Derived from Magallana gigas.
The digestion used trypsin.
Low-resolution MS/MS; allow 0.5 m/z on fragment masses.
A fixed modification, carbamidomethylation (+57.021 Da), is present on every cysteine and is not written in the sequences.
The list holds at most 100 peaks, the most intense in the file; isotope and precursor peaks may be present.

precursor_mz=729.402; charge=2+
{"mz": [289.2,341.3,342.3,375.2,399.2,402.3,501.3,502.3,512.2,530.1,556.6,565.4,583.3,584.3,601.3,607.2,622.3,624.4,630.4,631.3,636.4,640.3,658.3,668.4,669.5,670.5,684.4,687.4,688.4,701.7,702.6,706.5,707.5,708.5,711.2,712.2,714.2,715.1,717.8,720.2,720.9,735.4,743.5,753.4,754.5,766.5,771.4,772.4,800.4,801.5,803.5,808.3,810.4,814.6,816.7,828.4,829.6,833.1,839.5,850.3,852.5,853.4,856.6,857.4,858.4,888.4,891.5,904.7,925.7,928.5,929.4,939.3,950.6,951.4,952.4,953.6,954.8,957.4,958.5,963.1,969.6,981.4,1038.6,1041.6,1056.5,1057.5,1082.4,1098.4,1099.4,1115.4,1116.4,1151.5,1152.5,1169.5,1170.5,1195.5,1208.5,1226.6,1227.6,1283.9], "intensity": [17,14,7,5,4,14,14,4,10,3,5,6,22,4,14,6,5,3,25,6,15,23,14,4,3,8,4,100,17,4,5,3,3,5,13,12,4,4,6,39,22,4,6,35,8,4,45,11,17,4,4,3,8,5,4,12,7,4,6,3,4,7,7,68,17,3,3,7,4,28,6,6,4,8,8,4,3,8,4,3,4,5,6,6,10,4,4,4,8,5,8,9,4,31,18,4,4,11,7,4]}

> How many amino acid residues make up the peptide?
It contains 15 residues.

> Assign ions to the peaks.
687.4	y7
857.4	y9
771.4	b8
720.2	parent-H2O++
753.4	b8-H2O
1169.5	b12
928.5	y10
630.4	y6
640.3	b7-H2O
583.3	b6-H2O
858.4	y9 13C
800.4	y8
289.2	y3
688.4	y7 13C
636.4	y13++
402.3	y4
601.3	b6
658.3	b7
501.3	y5
828.4	b9
1226.6	b13
772.4	b8 13C
512.2	b5-H2O
1056.5	b11
1151.5	b12-H2O
810.4	b9-H2O
957.4	b10
754.5	b8-H2O 13C
1227.6	b13 13C
829.6	b9 13C
631.3	y6 13C
839.5	y9-H2O
1041.6	y11
1038.6	b11-H2O
801.5	y8 13C
1057.5	b11 13C
584.3	b6-H2O 13C
399.2	b4-H2O
958.5	b10 13C
1208.5	b13-H2O

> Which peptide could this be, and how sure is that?
1) SVTELAGIGEVLGGR | 0.99

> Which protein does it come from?
Barrier-to-autointegration factor-like protein (CGI_10000082, K1PG58), residues 20 to 34 (not unique: other genes encoding it, 3).